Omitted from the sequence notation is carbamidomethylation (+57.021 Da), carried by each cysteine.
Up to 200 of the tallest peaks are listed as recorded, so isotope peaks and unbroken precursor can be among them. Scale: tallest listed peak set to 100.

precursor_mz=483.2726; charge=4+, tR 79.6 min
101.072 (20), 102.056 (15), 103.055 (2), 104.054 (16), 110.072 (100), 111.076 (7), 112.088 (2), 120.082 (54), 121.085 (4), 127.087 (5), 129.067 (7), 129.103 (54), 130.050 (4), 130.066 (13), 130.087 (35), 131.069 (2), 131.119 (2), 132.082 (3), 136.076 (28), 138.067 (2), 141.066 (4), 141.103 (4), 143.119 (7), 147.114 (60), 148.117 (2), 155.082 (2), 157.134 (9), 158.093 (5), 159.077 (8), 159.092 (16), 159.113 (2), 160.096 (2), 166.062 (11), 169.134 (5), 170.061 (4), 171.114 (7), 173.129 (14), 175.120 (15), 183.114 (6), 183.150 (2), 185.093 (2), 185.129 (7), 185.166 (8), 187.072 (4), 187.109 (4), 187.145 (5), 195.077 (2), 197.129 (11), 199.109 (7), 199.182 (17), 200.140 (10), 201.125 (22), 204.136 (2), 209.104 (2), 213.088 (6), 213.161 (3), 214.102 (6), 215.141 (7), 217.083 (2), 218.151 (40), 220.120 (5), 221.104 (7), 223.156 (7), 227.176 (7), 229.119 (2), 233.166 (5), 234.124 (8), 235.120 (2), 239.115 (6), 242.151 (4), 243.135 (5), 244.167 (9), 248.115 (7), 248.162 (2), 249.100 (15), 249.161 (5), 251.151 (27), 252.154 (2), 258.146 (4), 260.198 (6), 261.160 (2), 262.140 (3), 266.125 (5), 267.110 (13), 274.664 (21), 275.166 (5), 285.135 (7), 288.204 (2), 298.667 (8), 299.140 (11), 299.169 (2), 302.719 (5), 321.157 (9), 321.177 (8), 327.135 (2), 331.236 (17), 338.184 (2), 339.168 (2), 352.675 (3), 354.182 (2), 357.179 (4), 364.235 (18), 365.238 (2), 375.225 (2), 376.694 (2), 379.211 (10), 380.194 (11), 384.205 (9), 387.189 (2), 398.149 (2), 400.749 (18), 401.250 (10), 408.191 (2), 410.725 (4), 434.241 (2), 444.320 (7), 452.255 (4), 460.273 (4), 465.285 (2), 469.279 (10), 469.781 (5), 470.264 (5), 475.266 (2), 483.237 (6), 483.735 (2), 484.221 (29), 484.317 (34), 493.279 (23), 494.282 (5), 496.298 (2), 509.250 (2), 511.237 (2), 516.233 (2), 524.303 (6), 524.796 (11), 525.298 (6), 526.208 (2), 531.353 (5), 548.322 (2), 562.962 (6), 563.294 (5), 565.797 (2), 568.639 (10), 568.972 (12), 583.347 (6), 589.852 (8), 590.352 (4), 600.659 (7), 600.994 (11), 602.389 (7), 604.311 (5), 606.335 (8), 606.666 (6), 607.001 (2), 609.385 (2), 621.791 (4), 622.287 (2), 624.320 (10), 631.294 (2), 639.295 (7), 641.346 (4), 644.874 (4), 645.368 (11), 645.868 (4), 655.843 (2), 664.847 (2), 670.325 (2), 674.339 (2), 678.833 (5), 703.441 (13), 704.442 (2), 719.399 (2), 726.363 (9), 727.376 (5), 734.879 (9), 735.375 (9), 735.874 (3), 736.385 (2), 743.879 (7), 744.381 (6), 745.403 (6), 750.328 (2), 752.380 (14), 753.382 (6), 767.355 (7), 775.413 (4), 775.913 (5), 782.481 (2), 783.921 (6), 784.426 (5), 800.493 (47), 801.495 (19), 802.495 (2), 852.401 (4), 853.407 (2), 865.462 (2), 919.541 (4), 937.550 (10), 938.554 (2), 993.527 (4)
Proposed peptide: LLHEMQIQHPTASLIAK (prob. 99%)
PTMs: none
Elemental formula: C86H144N24O24S
Calculated monoisotopic mass: 1929.0506 Da
Precursor mass error: +5.5 ppm
Backbone bonds with an ion: 16 of 16
Protein: T-complex protein 1 subunit zeta (CCT6A, P40227)
Protein positions: 63-79
Neutral mass: 1929.061 Da
Peaks accounted for: 101.072 is imm. Q | 102.056 is imm. E | 104.054 is imm. M | 110.072 is imm. H | 111.076 is imm. H isotope | 129.103 is y1-18 | 130.087 is y1-17 | 141.066 is AS-18 internal | 147.114 is y1 | 148.117 is y1 isotope | 157.134 is IA-28 internal | 159.077 is AS internal | 171.114 is PT-28 internal | 185.129 is IA internal | 199.109 is PT internal | 199.182 is a2 | 200.140 is y2-18 | 201.125 is y2-17 | 218.151 is y2 | 223.156 is LH-28 internal | 227.176 is b2 | 235.120 is HP internal | 239.115 is HE-28 internal | 242.151 is QI internal | 249.100 is HE-18 internal | 251.151 is LH internal | 252.154 is LH internal isotope | 266.125 is QH internal | 267.110 is HE internal | 331.236 is y3 | 357.179 is PTAS internal | 364.235 is b3 | 365.238 is b3 isotope | 376.694 is b6^2+ | 379.211 is IQH internal | 380.194 is LHE internal | 398.149 is HEM internal | 400.749 is y8^2+ | 401.250 is y8^2+ isotope | 444.320 is y4 | 460.273 is y9-18^2+ | 465.285 is a4 | 469.279 is y9^2+ | 469.781 is y9^2+ isotope | 470.264 is PTASL internal | 475.266 is b4-18 | 493.279 is b4 | 494.282 is b4 isotope | 511.237 is LHEM internal | 524.303 is y10-18^2+ | 524.796 is y10-17^2+ | 525.298 is y10-17^2+ isotope | 526.208 is HEMQ internal | 531.353 is y5 | 565.797 is b9^2+ | 568.639 is y15^3+ | 568.972 is y15^3+ isotope | 583.347 is PTASLI internal | 589.852 is y11^2+ | 590.352 is y11^2+ isotope | 602.389 is y6 | 606.335 is y16^3+ | 606.666 is y16^3+ isotope | 607.001 is y16^3+ 2nd isotope | 624.320 is b5 | 644.874 is y12-18^2+ | 645.368 is y12-17^2+ | 645.868 is y12-17^2+ isotope | 655.843 is b11-18^2+ | 664.847 is b11^2+ | 703.441 is y7 | 704.442 is y7 isotope | 719.399 is y13^2+ | 734.879 is b13-18^2+ | 735.375 is b13-18^2+ isotope | 735.874 is b13-18^2+ 2nd isotope | 743.879 is b13^2+ | 744.381 is b13^2+ isotope | 752.380 is b6 | 753.382 is b6 isotope | 775.413 is y14-17^2+ | 775.913 is y14-17^2+ isotope | 782.481 is y8-18 | 783.921 is y14^2+ | 784.426 is y14^2+ isotope | 800.493 is y8 | 801.495 is y8 isotope | 802.495 is y8 2nd isotope | 865.462 is b7 | 919.541 is y9-18 | 937.550 is y9 | 938.554 is y9 isotope | 993.527 is b8

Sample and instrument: Organism: Homo sapiens. Precursors were fragmented using HCD.